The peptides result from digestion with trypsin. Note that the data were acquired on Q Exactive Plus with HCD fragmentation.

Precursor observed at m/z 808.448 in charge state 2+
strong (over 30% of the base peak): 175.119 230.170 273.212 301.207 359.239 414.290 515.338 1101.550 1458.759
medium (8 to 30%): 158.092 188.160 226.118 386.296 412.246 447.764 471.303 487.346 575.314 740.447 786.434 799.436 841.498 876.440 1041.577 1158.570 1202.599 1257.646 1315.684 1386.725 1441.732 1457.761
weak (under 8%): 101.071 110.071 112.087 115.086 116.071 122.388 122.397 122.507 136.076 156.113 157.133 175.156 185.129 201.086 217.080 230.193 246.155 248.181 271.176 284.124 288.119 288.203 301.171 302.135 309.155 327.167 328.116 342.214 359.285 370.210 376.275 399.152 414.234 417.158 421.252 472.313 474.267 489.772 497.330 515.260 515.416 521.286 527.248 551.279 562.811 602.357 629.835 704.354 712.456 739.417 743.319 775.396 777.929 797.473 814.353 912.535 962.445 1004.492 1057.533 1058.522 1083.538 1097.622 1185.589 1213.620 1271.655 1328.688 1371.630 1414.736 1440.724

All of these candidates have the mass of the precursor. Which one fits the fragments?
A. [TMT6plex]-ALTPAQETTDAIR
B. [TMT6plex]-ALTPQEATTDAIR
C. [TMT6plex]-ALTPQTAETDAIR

[TMT6plex]-ALTPQTAETDAIR, listed as C. Matches (b and y ions) = 16 for A, 18 for B and 22 for C.

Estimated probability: 99%
Peaks accounted for: 101.071 is Q immonium, 112.087 is R-NH3 immonium, 157.133 is internal AI-CO, 158.092 is y1-NH3, 175.119 is y1, 185.129 is internal AI, 201.086 is internal AE, 217.080 is internal TD, 226.118 is internal PQ, 230.170 is tag ion, 271.176 is y2-NH3, 273.212 is a1, 284.124 is internal TAE-H2O, 288.119 is internal TDA, 288.203 is y2, 301.207 is b1, 302.135 is internal TAE, 309.155 is internal TPQ-H2O, 327.167 is internal TPQ, 342.214 is y3-NH3, 359.239 is y3, 386.296 is a2, 414.290 is b2, 417.158 is internal AETD, 474.267 is y4, 487.346 is a3, 497.330 is b3-H2O, 515.338 is b3, 527.248 is internal PQTAE, 551.279 is y10(2+), 575.314 is y5, 704.354 is y6, 712.456 is a5, 740.447 is b5, 775.396 is y7, 799.436 is precursor-H2O(2+), 841.498 is b6, 876.440 is y8, 912.535 is b7, 1004.492 is y9, 1041.577 is b8, 1083.538 is y10-H2O, 1101.550 is y10, 1202.599 is y11, 1257.646 is b10, 1315.684 is y12, 1328.688 is b11